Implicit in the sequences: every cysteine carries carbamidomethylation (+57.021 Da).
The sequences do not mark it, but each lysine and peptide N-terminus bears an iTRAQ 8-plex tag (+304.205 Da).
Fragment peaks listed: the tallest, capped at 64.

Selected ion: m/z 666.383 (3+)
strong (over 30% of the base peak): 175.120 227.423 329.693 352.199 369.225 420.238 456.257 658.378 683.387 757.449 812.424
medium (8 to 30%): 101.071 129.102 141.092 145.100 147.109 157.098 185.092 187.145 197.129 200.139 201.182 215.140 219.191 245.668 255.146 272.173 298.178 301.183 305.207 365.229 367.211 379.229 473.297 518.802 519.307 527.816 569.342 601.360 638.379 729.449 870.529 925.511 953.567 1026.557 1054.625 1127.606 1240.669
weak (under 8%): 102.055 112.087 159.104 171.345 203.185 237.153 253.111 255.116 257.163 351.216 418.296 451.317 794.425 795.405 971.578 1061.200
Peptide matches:
1. PAQGVITTLENISPPR (99%)
Mods: only the fixed ones; Formula: C81[13C]7H149N24[15N]O27; Cleavages seen: 14 of 15; Organism: Capra hircus; Neutral mass: 1996.127 Da
Marked peaks: 175.120 is y1 | 272.173 is y2 | 369.225 is y3 | 456.257 is y4 | 569.342 is y5 | 683.387 is y6 | 812.424 is y7 | 925.511 is y8 | 1026.557 is y9 | 1127.606 is y10 | 1240.669 is y11 | 473.297 is b2 | 601.360 is b3 | 658.378 is b4 | 757.449 is b5 | 870.529 is b6 | 971.578 is b7 | 255.146 is y2-NH3 | 351.216 is y3-H2O | 352.199 is y3-NH3 | 794.425 is y7-H2O | 795.405 is y7-NH3 | 953.567 is b7-H2O | 1054.625 is b8-H2O | 129.102 is GV-CO internal | 157.098 is GV internal | 185.092 is SP internal | 187.145 is IT-CO internal | 197.129 is IT-H2O internal | 215.140 is IT internal | 298.178 is ISP internal | 101.071 is imm Q | 102.055 is imm E | 112.087 is imm R-NH3

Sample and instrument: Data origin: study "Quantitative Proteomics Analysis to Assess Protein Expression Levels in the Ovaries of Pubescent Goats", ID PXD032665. Organism(s): Capra hircus. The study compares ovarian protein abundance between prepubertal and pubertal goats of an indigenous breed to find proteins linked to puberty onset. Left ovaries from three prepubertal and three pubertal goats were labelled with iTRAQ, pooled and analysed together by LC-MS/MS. The sample: strain: Anhui white goat; material: ovary; itraq mix: prepubertal and pubertal ovaries. Digestion: trypsin. What were the spectra measured on? Q Exactive HF.